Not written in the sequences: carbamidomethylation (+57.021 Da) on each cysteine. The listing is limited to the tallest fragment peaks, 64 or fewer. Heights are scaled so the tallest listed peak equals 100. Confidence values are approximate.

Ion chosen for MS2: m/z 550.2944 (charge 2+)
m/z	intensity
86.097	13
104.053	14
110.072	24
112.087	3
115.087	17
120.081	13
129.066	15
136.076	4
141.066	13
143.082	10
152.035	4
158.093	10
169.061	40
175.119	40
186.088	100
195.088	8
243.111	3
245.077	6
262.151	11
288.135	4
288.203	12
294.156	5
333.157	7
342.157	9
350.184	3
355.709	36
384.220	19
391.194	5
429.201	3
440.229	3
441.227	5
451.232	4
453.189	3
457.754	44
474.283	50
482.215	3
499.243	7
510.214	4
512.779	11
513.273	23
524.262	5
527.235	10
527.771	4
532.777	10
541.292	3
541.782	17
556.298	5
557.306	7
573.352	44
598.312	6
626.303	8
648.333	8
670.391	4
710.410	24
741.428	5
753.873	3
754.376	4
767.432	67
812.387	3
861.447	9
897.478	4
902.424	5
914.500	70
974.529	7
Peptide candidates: {"GQFGHVWLR": "99%"}
Mods: none
Theoretical neutral mass: 1098.5723 Da
Bond coverage: 7 of 8
From protein: Elongation factor G (fusA, Q7N9B2)
Residues: 512-520
Organism: Photorhabdus laumondii
Measured neutral mass: 1098.574 Da
Interpreted peaks:
86.10,imm. L/I
110.07,imm. H
112.09,imm. R-NH3
120.08,imm. F
158.09,a(2)
169.06,b(2)-NH3
175.12,y(1)
186.09,b(2)
195.09,internal GH
288.20,y(2)
294.16,internal GHV
333.16,b(3)
342.16,internal FGH
355.71,y(5)^2
384.22,y(6)^2
441.23,internal FGHV
457.75,y(7)^2
474.28,y(3)
499.24,a(5)
510.21,b(5)-NH3
513.27,y(8)-NH3^2
527.24,b(5)
541.29,precursor-H2O^2
541.78,precursor-NH3^2
573.35,y(4)
598.31,a(6)
626.30,b(6)
710.41,y(5)
767.43,y(6)
812.39,b(7)
897.48,y(7)-NH3
914.50,y(7)
Probably co-isolated: AAMTYHLNVVSAESR (3+), giving b(2) 143.08, y(2) 262.15, y(3) 391.19, y(6) 648.33, y(8) 861.45, b(8) 902.42, y(9) 974.53

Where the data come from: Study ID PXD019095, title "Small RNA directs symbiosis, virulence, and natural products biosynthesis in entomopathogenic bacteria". Source organism: Photorhabdus laumondii. Digestion protease: trypsin. What were the spectra measured on? Q Exactive.